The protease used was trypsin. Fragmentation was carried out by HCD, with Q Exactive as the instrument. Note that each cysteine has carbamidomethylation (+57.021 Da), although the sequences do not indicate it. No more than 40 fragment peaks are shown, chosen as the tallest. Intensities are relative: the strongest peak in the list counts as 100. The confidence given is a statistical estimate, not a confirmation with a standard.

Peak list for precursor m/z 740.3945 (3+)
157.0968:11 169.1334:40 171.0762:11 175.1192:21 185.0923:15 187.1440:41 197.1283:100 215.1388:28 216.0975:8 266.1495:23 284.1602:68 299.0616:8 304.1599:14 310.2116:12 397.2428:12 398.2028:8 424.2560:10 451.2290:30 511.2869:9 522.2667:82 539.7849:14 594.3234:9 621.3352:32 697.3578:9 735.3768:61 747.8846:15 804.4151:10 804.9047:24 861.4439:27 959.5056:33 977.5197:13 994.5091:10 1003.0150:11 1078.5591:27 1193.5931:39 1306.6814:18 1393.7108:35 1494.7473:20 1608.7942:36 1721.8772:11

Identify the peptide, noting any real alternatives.
1. LTSPVINTSLDTK[GG]NVAFER - 0.99

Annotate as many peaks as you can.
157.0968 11 int(SP-CO)
169.1334 40 ?
171.0762 11 ?
175.1192 21 y(1)
185.0923 15 int(SP)
187.1440 41 a(2)
197.1283 100 b(2)-H2O
215.1388 28 b(2)
216.0975 8 int(NT)
266.1495 23 ?
284.1602 68 b(3)-H2O
299.0616 8 ?
304.1599 14 y(2)
310.2116 12 int(PVI)
397.2428 12 int(SPVI)
398.2028 8 ?
424.2560 10 int(PVIN)
451.2290 30 y(3)
511.2869 9 ?
522.2667 82 y(4)
539.7849 14 y(8)++
594.3234 9 ?
621.3352 32 y(5)
697.3578 9 y(11)++
735.3768 61 y(6)
747.8846 15 y(12)++
804.4151 10 ?
804.9047 24 y(13)++
861.4439 27 y(14)++
959.5056 33 y(16)++
977.5197 13 y(7)
994.5091 10 y(17)-NH3++
1003.0150 11 y(17)++
1078.5591 27 y(8)
1193.5931 39 y(9)
1306.6814 18 y(10)
1393.7108 35 y(11)
1494.7473 20 y(12)
1608.7942 36 y(13)
1721.8772 11 y(14)

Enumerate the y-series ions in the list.
y1, y2, y3, y4, y5, y6, y7, y8, y9, y10, y11, y12, y13, y14, y16 and y17.

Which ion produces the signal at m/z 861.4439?
The peak at m/z 861.4439 is y(14)++: the last 14 residues (INTSLDTKNVAFER), charge 2+.

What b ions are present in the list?
b2.